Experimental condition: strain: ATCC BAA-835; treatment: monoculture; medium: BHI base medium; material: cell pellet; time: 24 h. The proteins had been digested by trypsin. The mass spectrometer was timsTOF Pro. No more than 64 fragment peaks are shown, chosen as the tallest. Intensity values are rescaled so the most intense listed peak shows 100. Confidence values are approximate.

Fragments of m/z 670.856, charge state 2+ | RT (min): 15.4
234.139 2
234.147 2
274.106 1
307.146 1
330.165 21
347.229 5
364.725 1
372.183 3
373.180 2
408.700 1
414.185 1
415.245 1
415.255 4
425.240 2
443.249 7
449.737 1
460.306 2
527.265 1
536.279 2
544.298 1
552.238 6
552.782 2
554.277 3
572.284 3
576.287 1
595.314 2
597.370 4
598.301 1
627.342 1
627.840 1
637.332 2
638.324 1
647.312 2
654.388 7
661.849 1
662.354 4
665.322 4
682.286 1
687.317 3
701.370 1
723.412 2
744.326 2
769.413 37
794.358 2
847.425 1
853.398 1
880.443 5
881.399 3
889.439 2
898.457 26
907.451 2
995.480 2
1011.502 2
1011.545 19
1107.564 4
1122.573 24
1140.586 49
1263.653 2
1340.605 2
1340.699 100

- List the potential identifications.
  SIELEN(+0.98)GHLLSK, 99%

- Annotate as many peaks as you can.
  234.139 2 unassigned
234.147 2 y2
274.106 1 unassigned
307.146 1 unassigned
330.165 21 b3
347.229 5 y3
364.725 1 unassigned
372.183 3 unassigned
373.180 2 unassigned
408.700 1 unassigned
414.185 1 unassigned
415.245 1 unassigned
415.255 4 a4
425.240 2 b4-H2O
443.249 7 b4
449.737 1 y8(2+)
460.306 2 y4
527.265 1 unassigned
536.279 2 unassigned
544.298 1 a5
552.238 6 unassigned
552.782 2 unassigned
554.277 3 b10(2+)
572.284 3 b5
576.287 1 unassigned
595.314 2 unassigned
597.370 4 y5
598.301 1 unassigned
627.342 1 y11(2+)
627.840 1 y11(2+) isotope
637.332 2 unassigned
638.324 1 unassigned
647.312 2 unassigned
654.388 7 y6
661.849 1 p-H2O(2+)
662.354 4 p-NH3(2+)
665.322 4 unassigned
682.286 1 unassigned
687.317 3 b6
701.370 1 unassigned
723.412 2 unassigned
744.326 2 unassigned
769.413 37 y7
794.358 2 unassigned
847.425 1 unassigned
853.398 1 a8
880.443 5 y8-H2O
881.399 3 b8
889.439 2 unassigned
898.457 26 y8
907.451 2 unassigned
995.480 2 unassigned
1011.502 2 unassigned
1011.545 19 y9
1107.564 4 b10
1122.573 24 y10-H2O
1140.586 49 y10
1263.653 2 unassigned
1340.605 2 unassigned
1340.699 100 p

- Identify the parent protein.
  6-carboxy-5,6,7,8-tetrahydropterin synthase (Amuc_2146, B2UPS6), residues 8 to 19.

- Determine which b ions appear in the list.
  b3, b4, b5, b6, b8 and b10.

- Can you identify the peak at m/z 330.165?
  Identity of m/z 330.165: b3 - the first 3 residues (SIE), charge 1+.